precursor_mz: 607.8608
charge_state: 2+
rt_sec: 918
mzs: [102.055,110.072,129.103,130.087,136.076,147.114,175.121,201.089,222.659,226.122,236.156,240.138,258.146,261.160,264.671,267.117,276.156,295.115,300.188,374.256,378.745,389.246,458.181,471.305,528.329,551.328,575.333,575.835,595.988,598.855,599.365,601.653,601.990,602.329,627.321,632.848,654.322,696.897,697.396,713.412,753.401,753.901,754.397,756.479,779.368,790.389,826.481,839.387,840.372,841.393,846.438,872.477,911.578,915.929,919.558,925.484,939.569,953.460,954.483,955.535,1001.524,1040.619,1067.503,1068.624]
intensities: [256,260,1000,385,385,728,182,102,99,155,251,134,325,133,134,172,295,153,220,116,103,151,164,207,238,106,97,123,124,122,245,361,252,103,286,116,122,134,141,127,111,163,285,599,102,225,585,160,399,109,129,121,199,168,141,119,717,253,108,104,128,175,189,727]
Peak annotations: y1-18 (129.103), y1 (147.114), b10 (1068.624), b9 (939.569), b8 (826.481), y1-17 (130.087), y2-18 (258.146), y2 (276.156), immonium E (102.055), a9 (911.578), a10 (1040.619), y3 (389.246), parent-18^2 (598.855), y10^2 (551.328)
Peptide: LGVARESLLEK - 90%
Elemental formula: C53H95N15O17
Monoisotopic mass: 1213.7030 Da
Precursor error: +3.3 ppm
Intensity explained: 39%
Bond coverage: 4 of 10
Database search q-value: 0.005
Further peaks fit a co-eluting peptide: RLENGGYVESHWETGDAGPAKR (4+), giving y1 (175.121), y3 (374.256), y4 (471.305), y5 (528.329), y6 (599.365), b6 (627.321), b7 (790.389)

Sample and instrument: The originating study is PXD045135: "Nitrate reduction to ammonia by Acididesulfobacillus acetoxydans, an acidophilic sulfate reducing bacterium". The biological source of the sample is Acididesulfobacillus acetoxydans. Digestion was done with trypsin. Peptides were fragmented with HCD and the spectra were recorded on Orbitrap Exploris 480.